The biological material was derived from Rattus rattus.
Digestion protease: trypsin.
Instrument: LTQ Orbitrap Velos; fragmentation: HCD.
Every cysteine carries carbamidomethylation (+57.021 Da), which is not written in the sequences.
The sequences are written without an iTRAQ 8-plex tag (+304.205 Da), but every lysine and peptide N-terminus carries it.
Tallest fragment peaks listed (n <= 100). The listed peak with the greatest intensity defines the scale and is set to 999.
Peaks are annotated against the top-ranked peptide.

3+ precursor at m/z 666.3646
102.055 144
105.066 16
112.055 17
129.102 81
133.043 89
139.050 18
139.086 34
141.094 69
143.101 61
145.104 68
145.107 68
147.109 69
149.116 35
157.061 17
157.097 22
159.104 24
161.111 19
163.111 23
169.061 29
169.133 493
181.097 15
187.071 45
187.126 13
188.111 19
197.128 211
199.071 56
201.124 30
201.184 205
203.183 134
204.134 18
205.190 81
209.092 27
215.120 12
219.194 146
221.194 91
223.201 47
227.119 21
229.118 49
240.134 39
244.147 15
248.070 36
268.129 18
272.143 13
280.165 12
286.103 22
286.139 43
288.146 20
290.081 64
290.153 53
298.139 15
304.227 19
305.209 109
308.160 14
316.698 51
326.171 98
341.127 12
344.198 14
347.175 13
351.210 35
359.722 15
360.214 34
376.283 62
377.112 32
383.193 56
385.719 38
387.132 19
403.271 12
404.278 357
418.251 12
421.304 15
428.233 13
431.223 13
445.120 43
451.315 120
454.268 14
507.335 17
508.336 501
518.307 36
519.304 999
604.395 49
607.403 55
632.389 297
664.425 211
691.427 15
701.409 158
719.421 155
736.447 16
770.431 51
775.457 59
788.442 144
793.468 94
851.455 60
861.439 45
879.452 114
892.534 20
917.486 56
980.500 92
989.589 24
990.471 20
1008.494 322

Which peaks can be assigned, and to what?
y_1 +K at 451.315, y_2 +G at 508.336, y_3 +V at 607.403, y_4 +G at 664.425, y_5 +E at 793.468, y_6 +V at 892.534, y_7 +P at 989.589, b_1 +V at 404.278, b_2 +D at 519.304, b_3 +I at 632.389, b_4 +S at 719.421, b_5 +C at 879.452, b_6 +E at 1008.494, y_5-H2O at 775.457, b_4-H2O at 701.409, b_5-H2O at 861.439, b_6-H2O at 990.471, a_1 at 376.283, a_3 at 604.395, a_4 at 691.427, a_5 at 851.455, a_6 at 980.500, internal GV-CO at 129.102, internal GV at 157.097, internal EG-H2O at 169.061, internal PV-CO at 169.133, internal EG at 187.071, internal PV at 197.128, internal IS at 201.124, internal DI at 229.118, internal SC at 248.070, internal VEG-H2O at 268.129, internal VEG at 286.139, internal CE at 290.081, internal EPV-H2O at 308.160, internal EPV at 326.171, internal SCE at 377.112, internal PVEG at 383.193, internal CEP at 387.132, imm E at 102.055, imm C(cam) at 133.043, intact tag at 305.209

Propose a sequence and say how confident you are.
VDISCEPVEGVGK (almost certain)

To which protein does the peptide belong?
TP53-binding protein 1 (Tp53bp1, F1M842, Rattus norvegicus), residues 769 to 781.